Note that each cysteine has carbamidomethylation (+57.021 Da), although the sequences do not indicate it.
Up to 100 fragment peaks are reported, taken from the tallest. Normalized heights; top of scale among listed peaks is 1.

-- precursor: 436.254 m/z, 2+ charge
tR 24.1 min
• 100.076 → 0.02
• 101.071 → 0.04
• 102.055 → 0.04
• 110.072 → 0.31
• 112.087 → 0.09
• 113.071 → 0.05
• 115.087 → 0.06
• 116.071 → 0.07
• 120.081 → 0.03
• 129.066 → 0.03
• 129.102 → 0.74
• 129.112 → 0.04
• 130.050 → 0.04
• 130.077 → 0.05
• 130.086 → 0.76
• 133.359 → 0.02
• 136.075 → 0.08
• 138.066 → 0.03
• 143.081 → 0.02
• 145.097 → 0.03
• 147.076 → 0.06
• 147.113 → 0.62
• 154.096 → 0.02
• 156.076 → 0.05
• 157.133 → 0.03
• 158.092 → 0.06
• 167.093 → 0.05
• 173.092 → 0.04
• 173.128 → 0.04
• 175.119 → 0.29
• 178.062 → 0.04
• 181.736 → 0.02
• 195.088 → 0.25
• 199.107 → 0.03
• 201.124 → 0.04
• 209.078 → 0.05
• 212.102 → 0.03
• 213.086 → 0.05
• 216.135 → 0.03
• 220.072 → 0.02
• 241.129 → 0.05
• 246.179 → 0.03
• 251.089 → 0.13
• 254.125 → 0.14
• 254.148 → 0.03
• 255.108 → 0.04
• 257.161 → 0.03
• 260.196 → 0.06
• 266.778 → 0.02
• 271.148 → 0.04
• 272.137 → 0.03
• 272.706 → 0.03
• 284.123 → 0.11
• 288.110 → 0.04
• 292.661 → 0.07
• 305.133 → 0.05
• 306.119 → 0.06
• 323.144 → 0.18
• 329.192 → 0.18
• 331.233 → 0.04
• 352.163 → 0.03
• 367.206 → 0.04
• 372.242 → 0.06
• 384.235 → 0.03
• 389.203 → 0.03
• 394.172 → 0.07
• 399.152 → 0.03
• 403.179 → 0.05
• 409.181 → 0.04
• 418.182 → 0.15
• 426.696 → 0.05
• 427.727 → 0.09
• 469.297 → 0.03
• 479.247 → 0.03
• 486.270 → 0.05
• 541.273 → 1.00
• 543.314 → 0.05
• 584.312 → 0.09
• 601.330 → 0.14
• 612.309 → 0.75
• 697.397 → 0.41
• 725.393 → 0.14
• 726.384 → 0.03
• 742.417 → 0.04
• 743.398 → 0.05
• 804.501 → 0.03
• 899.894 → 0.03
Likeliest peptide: ATRPDALK
Conf.: probable
Modified residues: none | Formula: C37H66N12O12 | Calculated mass: 870.4923 Da | Bond coverage: 5 of 7 | Termini: one end was not made by the enzyme
Assigned peaks:
ion	m/z
R-17 immonium	112.087
y1-18	129.102
R immonium	129.112
y1-17	130.086
a2	145.097
y1	147.113
b2	173.092
y2	260.196
internal PDA	284.123
b3	329.192
y3	331.233
b5	541.273
y5	543.314
a6	584.312
b6	612.309
a7	697.397
b7	725.393

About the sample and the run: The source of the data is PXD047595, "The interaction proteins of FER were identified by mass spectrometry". Species: Arabidopsis thaliana. Conditions of this sample: genotype: FER-GFP transgenic; treatment: FER-GFP pull-down. Digestion of the proteins employed trypsin. Fragmentation by HCD; spectra measured on Q Exactive Plus.